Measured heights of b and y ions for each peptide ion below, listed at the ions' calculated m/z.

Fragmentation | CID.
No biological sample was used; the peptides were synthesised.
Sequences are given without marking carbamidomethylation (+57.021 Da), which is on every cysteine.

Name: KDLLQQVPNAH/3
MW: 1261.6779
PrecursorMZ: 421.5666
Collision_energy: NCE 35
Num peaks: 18
156.077 1 y1
219.608 9 y4^2
269.143 2 y5^2
299.682 7 b5^2
333.172 3 y6^2
357.213 2 b3
363.711 14 b6^2
397.201 2 y7^2
413.245 99 b7^2
438.210 100 y4
470.297 5 b4
510.285 1 y9^2
518.793 4 b9^2
537.278 8 y5
598.356 4 b5
665.337 5 y6
726.414 14 b6
825.483 3 b7

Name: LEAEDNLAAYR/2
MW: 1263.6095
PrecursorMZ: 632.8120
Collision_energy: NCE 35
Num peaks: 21
243.134 27 b2
314.171 8 b3
338.182 20 y2
409.219 36 y3
443.214 9 b4
476.230 1 y8^2
480.257 40 y4
511.749 15 y9^2
558.241 9 b5
576.270 8 y10^2
593.341 10 y5
672.284 4 b6
707.383 18 y6
785.368 10 b7
822.410 33 y7
856.405 10 b8
927.442 8 b9
951.453 23 y8
1022.490 100 y9
1090.505 8 b10
1151.533 2 y10

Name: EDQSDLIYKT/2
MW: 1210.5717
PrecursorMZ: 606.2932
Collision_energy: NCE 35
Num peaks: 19
245.077 1 b2
248.160 33 y2
373.135 4 b3
411.224 77 y3
420.229 1 y7^2
460.167 5 b4
484.258 8 y8^2
524.308 37 y4
541.772 3 y9^2
546.764 100 b9^2
575.194 12 b5
637.392 14 y5
688.278 15 b6
752.419 24 y6
801.362 40 b7
839.451 25 y7
964.426 59 b8
967.509 9 y8
1092.521 10 b9

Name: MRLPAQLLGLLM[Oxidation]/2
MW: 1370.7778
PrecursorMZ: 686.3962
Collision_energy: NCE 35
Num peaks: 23
279.137 60 y2
288.149 16 b2
392.221 11 y3
401.233 19 b3
449.243 48 y4
462.278 1 b8^2
490.789 21 b9^2
498.286 2 b4
547.331 100 b10^2
562.327 36 y5
569.323 17 b5
603.873 72 b11^2
620.876 8 y11^2
675.411 17 y6
697.381 21 b6
803.470 8 y7
810.465 35 b7
923.549 92 b8
971.559 22 y9
980.571 21 b9
1084.643 19 y10
1093.655 92 b10
1206.739 58 b11

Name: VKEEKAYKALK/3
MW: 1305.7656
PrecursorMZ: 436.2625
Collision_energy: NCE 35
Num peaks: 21
147.113 12 y1
228.171 21 b2
307.679 5 b5^2
311.700 5 y5^2
331.234 9 y3
343.198 12 b6^2
347.218 28 y6^2
357.213 14 b3
411.266 23 y7^2
424.729 56 b7^2
459.329 14 y4
475.787 16 y8^2
486.256 7 b4
488.777 7 b8^2
524.295 16 b9^2
540.308 100 y9^2
580.837 60 b10^2
604.356 63 y10^2
614.351 14 b5
622.392 12 y5
693.429 12 y6

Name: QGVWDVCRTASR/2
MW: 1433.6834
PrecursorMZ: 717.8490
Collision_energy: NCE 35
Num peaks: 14
285.156 14 b3
333.188 21 y3
425.222 100 y7^2
434.236 14 y4
482.735 7 y8^2
575.775 14 y9^2
586.262 50 b5
587.277 7 b10^2
625.309 14 y10^2
630.793 7 b11^2
653.820 36 y11^2
685.330 29 b6
849.436 64 y7
1260.579 21 b11

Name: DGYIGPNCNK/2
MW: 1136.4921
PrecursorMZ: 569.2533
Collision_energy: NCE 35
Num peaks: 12
261.156 1 y2
336.119 46 b3
401.697 11 y7^2
421.186 7 y3
449.203 28 b4
483.229 7 y8^2
506.225 11 b5
632.282 22 y5
689.304 100 y6
802.388 32 y7
877.351 4 b8
991.394 2 b9

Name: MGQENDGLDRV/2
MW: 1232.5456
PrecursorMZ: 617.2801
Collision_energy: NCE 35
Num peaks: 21
189.069 1 b2
274.187 20 y2
317.128 14 b3
389.214 43 y3
446.170 17 b4
459.220 3 y8^2
502.298 22 y4
523.249 27 y9^2
551.760 21 y10^2
558.741 32 b10^2
559.320 100 y5
560.213 34 b5
674.347 37 y6
675.240 32 b6
732.262 4 b7
788.390 68 y7
845.346 9 b8
917.432 60 y8
960.373 13 b9
1045.491 4 y9
1102.512 20 y10